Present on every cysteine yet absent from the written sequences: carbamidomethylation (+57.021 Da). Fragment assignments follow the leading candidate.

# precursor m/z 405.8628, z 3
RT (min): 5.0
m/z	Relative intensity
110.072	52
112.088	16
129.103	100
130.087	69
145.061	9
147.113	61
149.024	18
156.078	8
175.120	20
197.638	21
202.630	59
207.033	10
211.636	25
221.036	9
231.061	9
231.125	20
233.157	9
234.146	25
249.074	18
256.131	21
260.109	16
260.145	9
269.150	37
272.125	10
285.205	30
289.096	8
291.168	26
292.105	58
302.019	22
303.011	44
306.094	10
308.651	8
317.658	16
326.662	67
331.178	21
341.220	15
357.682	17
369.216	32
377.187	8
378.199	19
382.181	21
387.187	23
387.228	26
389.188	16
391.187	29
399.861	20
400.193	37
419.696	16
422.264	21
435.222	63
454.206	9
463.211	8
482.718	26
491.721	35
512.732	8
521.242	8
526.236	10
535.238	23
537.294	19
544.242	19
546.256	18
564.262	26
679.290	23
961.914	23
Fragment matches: 147.113 (y1), 234.146 (y2), 291.168 (y3), 378.199 (y4), 435.222 (y5), 564.262 (y6), 679.290 (y7), 285.205 (b2), 422.264 (b3), 211.636 (b3 2+), 537.294 (b4), 269.150 (b4 2+), 326.662 (b5 2+), 391.187 (b6 2+), 419.696 (b7 2+), 463.211 (b8 2+), 491.721 (b9 2+), 535.238 (b10 2+), 129.103 (y1-H2O), 130.087 (y1-NH3), 546.256 (y6-H2O), 521.242 (y10-H2O 2+), 202.630 (b3-H2O 2+), 260.145 (b4-H2O 2+), 317.658 (b5-H2O 2+), 382.181 (b6-H2O 2+), 454.206 (b8-H2O 2+), 482.718 (b9-H2O 2+), 526.236 (b10-H2O 2+), 399.861 (parent-H2O 3+), 400.193 (parent-NH3 3+), 145.061 (int. GS), 231.061 (int. DN(+0.98)), 110.072 (Imm-H), 112.088 (Imm-R-NH3)
Hits:
- RKHDN(+0.98)EGSGSK - 99%
Mods: deamidation on N5 | Monoisotopic mass: 1214.5640 Da | Error: +2.1 ppm | Explained intensity: 66% | Backbone bonds with an ion: 9 of 10 | Protein: X-ray repair cross-complementing protein 6 (XRCC6, P12956) | Location: 543-553 | Neutral mass: 1214.567 Da

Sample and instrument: organism=Homo sapiens. The sample: material: cell line; strain: A2780. The protease here was trypsin. The data were collected using HCD fragmentation.